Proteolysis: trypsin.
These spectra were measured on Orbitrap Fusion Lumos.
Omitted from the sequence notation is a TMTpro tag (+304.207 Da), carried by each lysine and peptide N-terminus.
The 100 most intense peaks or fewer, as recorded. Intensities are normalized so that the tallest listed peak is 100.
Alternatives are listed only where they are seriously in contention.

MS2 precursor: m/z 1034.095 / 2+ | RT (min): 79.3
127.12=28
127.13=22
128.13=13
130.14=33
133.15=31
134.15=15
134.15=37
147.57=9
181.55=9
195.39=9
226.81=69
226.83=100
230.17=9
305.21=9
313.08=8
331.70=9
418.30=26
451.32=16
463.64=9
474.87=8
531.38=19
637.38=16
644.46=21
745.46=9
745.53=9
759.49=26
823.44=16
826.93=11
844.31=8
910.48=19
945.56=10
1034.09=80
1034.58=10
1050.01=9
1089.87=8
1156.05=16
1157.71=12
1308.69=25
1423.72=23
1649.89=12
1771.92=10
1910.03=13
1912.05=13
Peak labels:
m/z 451.32: y1
m/z 637.38: y3
m/z 823.44: y5
m/z 910.48: y6
m/z 1308.69: y10
m/z 1423.72: y11
m/z 1649.89: y13
m/z 418.30: b1
m/z 531.38: b2
m/z 644.46: b3
m/z 759.49: b4
m/z 945.56: b6
m/z 1157.71: b8
m/z 1034.09: precursor++
m/z 305.21: tag ion
m/z 127.12: reporter
m/z 127.13: reporter
m/z 128.13: reporter
m/z 130.14: reporter
m/z 133.15: reporter
m/z 134.15: reporter
m/z 134.15: reporter
Potential peptides:
* LLIN(deam)GELVSGEGEK, probability 0.99
Molecular formula: C79[13C]14H157N17[15N]4O30
Calculated monoisotopic mass: 2066.1756 Da
Share of listed intensity explained: 59%
Neutral mass: 2066.175 Da
Stretches of unproven order: G5-E6, L7-V8, G10-E11, G12-E13